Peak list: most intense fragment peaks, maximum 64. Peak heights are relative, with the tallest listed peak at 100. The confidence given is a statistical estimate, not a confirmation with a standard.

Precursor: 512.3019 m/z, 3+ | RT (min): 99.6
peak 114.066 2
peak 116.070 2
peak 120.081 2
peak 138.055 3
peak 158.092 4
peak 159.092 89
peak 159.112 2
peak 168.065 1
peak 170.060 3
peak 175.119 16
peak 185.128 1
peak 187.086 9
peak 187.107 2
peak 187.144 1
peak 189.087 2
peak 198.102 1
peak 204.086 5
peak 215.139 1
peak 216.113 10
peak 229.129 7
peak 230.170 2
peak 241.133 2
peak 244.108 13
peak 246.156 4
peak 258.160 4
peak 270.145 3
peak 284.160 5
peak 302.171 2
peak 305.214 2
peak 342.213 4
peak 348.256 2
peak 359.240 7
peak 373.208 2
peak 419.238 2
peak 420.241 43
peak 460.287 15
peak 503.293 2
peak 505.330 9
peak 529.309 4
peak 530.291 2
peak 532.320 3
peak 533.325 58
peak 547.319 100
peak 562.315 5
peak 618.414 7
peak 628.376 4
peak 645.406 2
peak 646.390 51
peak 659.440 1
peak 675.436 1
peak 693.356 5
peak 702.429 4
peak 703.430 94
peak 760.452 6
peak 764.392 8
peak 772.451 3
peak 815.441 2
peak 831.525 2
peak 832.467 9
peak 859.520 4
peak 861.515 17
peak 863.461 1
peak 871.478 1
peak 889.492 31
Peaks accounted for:
175.119  y1 +R
246.156  y2 +A
359.240  y3 +L
460.287  y4 +T
547.319  y5 +S
646.390  y6 +V
832.467  y7 +W
889.492  y8 +G
420.241  b1 +(tmtpro)-D
533.325  b2 +L
703.430  b4 +LG
158.092  y1-NH3
229.129  y2-NH3
342.213  y3-NH3
529.309  y5-H2O
530.291  y5-NH3
628.376  y6-H2O
815.441  y7-NH3
871.478  y8-H2O
505.330  a2
618.414  a3
675.436  a4
159.112  int(VS-CO)
185.128  int(LA)
187.107  int(VS)
187.144  int(TL-CO)
189.087  int(ST)
215.139  int(TL)
216.113  int(GW-CO)
244.108  int(GW)
284.160  int(STL-H2O)
302.171  int(STL)
373.208  int(STLA)
159.092  imm. W
305.214  tag ion
First choice: (tmtpro)-DLLGWVSTLAR, 99%
Modifications: a TMTpro tag on the N-terminus
Theoretical neutral mass: 1533.8840 Da
Precursor mass error: -0.1 ppm
Bond coverage: 10 of 10
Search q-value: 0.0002
Protein's organism: Rattus norvegicus

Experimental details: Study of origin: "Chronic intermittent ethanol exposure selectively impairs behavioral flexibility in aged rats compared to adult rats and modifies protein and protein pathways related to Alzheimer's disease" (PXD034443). Organism of origin: Rattus norvegicus. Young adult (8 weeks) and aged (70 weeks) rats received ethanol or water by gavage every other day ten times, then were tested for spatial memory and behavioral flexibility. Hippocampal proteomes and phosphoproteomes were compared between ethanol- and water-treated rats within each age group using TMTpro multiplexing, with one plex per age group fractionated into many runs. Sample conditions: material: hippocampus; time: young adult (8 weeks old at start); tmt mix: ethanol gavage and water gavage rats; fraction: 24. Protease: trypsin. Spectra from Q Exactive HF.